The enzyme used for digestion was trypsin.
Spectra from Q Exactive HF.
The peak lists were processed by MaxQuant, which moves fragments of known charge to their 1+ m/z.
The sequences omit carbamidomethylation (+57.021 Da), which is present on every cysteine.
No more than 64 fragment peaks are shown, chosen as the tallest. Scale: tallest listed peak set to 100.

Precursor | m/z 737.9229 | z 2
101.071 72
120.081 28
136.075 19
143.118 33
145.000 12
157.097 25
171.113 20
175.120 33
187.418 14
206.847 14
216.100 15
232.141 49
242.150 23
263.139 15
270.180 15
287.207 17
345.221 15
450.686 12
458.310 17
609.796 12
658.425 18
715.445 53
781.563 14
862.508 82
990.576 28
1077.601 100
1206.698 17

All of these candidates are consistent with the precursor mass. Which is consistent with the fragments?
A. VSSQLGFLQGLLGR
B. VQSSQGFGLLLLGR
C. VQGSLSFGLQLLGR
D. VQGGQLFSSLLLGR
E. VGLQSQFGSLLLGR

E: VGLQSQFGSLLLGR. Matched b and y ions by option: 4 for A, 4 for B, 5 for C, 5 for D and 11 for E.

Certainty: firm, 99%
Explained peaks:
175.120,y1 +R
232.141,y2 +G
345.221,y3 +L
458.310,y4 +L
658.425,y6 +SL
715.445,y7 +G
862.508,y8 +F
990.576,y9 +Q
1077.601,y10 +S
157.097,b2 +VG
270.180,b3 +L
143.118,internal GL-CO
171.113,internal GL
216.100,internal QS
242.150,internal LQ
101.071,imm(Q)
120.081,imm(F)